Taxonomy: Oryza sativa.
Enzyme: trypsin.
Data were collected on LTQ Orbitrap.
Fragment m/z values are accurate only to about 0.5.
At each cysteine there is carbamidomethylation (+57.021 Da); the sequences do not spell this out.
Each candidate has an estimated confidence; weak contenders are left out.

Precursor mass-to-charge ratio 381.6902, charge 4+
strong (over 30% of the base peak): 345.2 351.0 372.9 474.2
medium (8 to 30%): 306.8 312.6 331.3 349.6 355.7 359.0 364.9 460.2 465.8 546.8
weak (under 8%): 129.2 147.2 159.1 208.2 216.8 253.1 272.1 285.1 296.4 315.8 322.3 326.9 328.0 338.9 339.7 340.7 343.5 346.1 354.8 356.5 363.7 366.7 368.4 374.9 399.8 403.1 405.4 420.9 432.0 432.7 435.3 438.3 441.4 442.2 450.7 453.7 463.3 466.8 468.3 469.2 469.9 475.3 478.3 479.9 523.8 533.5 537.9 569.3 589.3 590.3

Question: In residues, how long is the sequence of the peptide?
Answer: The peptide has 12 residues.

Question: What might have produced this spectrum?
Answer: SDRDDHTQHWVK
How sure: confident, 99%
Also possible: none close

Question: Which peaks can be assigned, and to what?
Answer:
147.2	y1
569.3	y4
349.6	y5²⁺
312.6	y7³⁺
351.0	y8³⁺
359.0	b3
474.2	b4
589.3	b5
546.8	b9²⁺
364.9	b9³⁺
331.3	a3
460.2	b11³⁺ or y7-NH3²⁺
159.1	immonium W
475.3	b4+i
590.3	b5+i